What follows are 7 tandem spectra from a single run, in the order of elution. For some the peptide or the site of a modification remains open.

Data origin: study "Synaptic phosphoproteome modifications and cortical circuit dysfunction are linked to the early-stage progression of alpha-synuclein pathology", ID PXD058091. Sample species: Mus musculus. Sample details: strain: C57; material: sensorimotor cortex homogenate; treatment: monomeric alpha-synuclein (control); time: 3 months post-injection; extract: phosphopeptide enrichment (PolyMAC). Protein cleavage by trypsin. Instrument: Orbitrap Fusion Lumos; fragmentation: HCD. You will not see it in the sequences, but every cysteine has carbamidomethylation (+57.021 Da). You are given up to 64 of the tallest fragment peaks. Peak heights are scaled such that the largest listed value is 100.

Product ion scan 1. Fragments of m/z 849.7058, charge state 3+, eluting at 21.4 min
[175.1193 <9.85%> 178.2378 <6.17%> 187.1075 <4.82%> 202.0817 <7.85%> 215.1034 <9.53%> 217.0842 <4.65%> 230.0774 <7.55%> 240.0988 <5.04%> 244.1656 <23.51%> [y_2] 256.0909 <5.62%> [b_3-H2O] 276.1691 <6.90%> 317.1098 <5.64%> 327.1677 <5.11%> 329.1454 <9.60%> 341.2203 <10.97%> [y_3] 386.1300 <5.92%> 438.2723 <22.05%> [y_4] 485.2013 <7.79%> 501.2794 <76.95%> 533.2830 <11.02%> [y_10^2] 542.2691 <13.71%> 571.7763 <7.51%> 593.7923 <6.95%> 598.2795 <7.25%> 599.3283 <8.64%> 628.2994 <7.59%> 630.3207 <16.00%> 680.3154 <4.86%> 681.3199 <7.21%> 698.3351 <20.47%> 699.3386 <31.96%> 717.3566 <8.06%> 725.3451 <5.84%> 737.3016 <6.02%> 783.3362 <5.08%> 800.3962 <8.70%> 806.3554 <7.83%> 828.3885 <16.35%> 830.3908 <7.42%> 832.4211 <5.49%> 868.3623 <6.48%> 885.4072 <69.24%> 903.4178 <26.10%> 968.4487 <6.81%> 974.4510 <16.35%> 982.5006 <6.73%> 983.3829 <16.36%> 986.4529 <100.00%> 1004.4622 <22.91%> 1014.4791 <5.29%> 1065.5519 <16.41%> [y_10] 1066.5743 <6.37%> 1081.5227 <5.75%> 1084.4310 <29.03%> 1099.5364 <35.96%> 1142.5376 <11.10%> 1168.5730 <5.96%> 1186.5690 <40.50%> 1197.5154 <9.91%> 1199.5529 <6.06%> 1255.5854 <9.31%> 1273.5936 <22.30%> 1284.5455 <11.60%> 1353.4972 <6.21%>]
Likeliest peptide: GSETGSETHES[Phospho]DLAPSDKEAPPPK at M+1
Reliability: unlikely, 25%
Alternatives: GSET[Phospho]GSETHESDLAPSDKEAPPPK at M+1 (unlikely, 20%); GS[Phospho]ETGSETHESDLAPSDKEAPPPK at M+1 (unlikely, 15%); GSETGS[Phospho]ETHESDLAPSDKEAPPPK at M+1 (unlikely, 10%)
These differ only in where the modification sits.
Measured neutral mass: 2546.096 Da (M+1 peak)

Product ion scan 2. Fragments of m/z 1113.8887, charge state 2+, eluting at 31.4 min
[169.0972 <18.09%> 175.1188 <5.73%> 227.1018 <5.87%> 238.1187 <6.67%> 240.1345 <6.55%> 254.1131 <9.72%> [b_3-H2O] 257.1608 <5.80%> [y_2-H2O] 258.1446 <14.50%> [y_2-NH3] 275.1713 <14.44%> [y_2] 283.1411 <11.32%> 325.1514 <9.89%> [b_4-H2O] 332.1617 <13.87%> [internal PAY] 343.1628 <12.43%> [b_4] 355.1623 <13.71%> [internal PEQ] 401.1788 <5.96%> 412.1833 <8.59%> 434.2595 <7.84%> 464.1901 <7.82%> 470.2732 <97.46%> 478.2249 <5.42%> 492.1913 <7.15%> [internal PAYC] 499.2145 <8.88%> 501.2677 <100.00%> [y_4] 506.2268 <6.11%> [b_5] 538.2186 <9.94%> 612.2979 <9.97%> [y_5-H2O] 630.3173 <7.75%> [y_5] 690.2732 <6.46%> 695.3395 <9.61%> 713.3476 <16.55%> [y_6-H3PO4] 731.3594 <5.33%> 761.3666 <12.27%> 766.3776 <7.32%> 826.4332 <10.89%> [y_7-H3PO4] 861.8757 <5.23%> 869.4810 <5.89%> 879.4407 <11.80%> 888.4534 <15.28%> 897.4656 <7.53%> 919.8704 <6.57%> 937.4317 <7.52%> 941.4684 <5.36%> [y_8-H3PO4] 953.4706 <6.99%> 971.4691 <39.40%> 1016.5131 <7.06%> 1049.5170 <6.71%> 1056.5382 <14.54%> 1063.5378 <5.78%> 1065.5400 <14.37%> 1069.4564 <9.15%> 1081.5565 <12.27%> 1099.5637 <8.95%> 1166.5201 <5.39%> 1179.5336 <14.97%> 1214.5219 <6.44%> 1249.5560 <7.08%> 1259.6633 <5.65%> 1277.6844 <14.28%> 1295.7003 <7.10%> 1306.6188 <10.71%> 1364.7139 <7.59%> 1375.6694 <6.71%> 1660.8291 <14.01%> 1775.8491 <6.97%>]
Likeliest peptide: SSPAYCT[Phospho]S[Phospho]SSDIT[Phospho]EPEQK
Reliability: unlikely, 15%
Alternatives: SSPAYCTS[Phospho]S[Phospho]SDIT[Phospho]EPEQK (unlikely, 15%); SSPAYCTS[Phospho]SS[Phospho]DIT[Phospho]EPEQK (unlikely, 10%); SSPAYCT[Phospho]SS[Phospho]SDIT[Phospho]EPEQK (unlikely, 10%)
These differ only in where the modification sits.
Measured neutral mass: 2225.763 Da

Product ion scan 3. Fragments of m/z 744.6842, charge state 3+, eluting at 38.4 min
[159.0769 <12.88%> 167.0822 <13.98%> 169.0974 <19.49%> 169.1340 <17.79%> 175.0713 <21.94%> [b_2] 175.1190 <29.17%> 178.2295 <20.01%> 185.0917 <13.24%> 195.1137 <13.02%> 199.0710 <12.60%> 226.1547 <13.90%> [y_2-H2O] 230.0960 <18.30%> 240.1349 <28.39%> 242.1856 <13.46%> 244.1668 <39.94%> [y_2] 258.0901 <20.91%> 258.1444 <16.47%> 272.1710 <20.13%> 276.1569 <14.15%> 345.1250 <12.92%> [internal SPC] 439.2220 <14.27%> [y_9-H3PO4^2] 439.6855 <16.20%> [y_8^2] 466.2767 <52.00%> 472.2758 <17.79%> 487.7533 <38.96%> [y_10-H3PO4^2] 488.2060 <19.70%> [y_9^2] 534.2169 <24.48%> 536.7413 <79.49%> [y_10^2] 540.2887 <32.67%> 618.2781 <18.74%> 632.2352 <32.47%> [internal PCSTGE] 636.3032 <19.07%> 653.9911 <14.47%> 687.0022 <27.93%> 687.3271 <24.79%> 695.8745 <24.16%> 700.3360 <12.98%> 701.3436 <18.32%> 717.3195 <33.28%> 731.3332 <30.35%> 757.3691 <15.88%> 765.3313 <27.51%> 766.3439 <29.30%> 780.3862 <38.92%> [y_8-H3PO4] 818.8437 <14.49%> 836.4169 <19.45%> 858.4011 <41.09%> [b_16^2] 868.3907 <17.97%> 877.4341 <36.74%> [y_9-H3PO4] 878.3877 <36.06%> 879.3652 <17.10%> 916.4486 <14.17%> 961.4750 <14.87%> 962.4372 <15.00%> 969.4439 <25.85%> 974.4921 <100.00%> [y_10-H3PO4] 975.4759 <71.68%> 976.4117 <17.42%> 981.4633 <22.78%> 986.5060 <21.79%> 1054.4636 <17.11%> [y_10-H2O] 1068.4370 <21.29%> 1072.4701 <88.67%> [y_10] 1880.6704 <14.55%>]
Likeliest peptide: SSPCSTGEILKPPPPS[Phospho]EGSPK
Reliability: probable, 90%
Measured neutral mass: 2231.031 Da

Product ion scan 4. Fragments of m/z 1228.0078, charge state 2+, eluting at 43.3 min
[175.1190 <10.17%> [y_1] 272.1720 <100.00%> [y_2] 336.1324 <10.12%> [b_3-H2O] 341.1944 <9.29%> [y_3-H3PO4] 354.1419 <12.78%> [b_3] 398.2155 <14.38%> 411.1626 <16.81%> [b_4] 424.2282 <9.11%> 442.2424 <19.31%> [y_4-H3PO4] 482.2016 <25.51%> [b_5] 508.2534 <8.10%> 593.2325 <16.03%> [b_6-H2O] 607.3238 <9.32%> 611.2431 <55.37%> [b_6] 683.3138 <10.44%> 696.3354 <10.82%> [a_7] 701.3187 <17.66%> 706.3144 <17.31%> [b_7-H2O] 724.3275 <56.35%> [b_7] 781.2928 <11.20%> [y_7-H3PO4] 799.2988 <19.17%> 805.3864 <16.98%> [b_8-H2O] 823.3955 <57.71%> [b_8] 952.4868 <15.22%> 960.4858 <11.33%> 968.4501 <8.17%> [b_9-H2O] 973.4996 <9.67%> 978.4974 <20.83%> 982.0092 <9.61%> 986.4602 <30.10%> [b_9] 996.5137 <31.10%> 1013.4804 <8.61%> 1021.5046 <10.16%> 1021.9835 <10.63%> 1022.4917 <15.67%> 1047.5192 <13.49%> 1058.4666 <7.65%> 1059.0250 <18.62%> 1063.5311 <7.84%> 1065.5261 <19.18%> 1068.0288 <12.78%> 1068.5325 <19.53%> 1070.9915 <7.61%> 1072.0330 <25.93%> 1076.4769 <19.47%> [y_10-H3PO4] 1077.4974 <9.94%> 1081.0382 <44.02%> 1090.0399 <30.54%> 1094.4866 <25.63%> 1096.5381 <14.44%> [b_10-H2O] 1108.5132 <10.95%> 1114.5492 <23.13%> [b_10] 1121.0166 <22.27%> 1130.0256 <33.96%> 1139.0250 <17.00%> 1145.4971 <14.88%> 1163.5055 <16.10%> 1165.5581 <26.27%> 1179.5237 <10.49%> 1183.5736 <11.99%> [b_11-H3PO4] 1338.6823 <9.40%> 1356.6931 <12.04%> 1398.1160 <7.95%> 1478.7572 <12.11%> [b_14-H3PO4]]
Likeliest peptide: TDHGAEIVYKS[Phospho]PVVS[Phospho]GDTS[Phospho]PR
Reliability: possible, 40%
Measured neutral mass: 2454.001 Da

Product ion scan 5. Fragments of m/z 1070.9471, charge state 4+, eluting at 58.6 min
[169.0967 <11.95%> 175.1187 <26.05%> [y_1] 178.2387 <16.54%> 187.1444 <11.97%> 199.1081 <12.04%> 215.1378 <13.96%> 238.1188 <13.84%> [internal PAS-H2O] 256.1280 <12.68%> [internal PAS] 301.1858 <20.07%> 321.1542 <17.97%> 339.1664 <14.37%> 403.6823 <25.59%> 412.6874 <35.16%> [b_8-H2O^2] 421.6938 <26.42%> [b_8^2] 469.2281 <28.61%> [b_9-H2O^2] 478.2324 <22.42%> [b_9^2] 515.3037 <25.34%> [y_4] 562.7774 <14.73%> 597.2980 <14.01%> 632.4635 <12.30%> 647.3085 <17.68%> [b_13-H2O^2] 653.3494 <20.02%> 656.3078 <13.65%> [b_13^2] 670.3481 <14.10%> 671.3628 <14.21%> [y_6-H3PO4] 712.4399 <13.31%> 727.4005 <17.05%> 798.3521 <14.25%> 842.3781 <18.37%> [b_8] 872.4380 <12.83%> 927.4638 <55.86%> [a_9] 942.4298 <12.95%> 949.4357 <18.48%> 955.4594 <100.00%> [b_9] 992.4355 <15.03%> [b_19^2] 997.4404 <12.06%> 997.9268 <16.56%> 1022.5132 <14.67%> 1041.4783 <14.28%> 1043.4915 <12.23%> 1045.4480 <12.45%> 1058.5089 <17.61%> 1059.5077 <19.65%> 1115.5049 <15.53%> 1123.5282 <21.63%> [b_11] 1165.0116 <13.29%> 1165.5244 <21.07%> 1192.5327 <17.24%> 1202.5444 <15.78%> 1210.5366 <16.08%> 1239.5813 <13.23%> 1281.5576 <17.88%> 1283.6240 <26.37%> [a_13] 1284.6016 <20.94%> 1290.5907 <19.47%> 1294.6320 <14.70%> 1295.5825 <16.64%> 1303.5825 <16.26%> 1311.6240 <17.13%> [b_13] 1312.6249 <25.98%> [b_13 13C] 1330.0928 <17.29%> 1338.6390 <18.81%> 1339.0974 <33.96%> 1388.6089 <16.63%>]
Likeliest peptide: SRGEHSSTLPASTPS[Phospho]YTSGTS[Phospho]PTSLSSLEEDSDSS[Phospho]PSRR
Reliability: unlikely, 20%
Alternatives: SRGEHSSTLPASTPSYTSGT[Phospho]S[Phospho]PTSLSSLEEDSDSS[Phospho]PSRR (unlikely, 10%)
These differ only in where the modification sits.
Measured neutral mass: 4279.759 Da

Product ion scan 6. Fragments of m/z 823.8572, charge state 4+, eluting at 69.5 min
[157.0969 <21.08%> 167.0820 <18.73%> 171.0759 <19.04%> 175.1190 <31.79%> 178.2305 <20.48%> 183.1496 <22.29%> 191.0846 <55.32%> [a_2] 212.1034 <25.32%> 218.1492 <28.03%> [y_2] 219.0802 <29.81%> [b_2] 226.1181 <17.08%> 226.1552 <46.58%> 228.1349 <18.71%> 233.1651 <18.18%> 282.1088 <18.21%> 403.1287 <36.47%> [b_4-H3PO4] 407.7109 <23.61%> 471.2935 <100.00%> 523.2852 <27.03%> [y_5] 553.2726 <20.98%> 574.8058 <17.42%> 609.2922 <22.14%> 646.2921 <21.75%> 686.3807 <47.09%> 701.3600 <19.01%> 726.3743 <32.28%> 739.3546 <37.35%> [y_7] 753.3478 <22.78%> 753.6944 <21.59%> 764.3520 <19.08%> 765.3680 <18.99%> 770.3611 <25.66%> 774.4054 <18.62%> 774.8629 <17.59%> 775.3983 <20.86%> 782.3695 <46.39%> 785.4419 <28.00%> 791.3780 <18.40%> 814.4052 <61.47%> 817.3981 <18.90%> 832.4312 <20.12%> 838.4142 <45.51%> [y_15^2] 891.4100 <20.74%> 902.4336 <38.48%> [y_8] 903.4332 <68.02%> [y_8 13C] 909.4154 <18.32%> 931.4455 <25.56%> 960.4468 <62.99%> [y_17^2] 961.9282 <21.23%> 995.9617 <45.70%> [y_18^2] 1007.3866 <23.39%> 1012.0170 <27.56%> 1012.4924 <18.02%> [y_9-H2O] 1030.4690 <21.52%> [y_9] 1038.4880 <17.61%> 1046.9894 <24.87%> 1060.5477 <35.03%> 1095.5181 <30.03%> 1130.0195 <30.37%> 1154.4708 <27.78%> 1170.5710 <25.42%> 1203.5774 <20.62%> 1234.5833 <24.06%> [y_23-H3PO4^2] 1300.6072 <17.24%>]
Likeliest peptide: SMS[Phospho]DPKPLS[Phospho]PTADESSRAPFQYSEGFTAK at M+1
Reliability: likely, 80%
Alternatives: S[Phospho]MSDPKPLS[Phospho]PTADESSRAPFQYSEGFTAK at M+1 (unlikely, 5%)
These differ only in where the modification sits.
Taxon: Mus musculus; Measured neutral mass: 3291.400 Da (M+1 peak)

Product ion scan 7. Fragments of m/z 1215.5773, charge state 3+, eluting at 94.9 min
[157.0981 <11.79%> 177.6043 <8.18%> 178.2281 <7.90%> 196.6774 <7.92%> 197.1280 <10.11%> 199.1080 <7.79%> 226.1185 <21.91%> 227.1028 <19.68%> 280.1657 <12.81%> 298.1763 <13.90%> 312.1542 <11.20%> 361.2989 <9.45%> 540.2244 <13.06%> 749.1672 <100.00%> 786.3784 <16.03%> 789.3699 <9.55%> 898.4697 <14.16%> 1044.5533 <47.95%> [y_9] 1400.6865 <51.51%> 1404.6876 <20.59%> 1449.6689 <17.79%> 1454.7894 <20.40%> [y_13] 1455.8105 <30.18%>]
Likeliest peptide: S[Phospho]PQGLSDTGYSSDGISGSLGEIPSLIPSDEKDLLK at M+2
Reliability: unlikely, 20%
Alternatives: SPQGLSDTGYSSDGISGS[Phospho]LGEIPSLIPSDEKDLLK at M+2 (unlikely, 5%); SPQGLSDTGYSSDGIS[Phospho]GSLGEIPSLIPSDEKDLLK at M+2 (unlikely, 5%); SPQGLSDTGYSS[Phospho]DGISGSLGEIPSLIPSDEKDLLK at M+2 (unlikely, 5%)
These differ only in where the modification sits.
Measured neutral mass: 3643.710 Da (M+2 peak)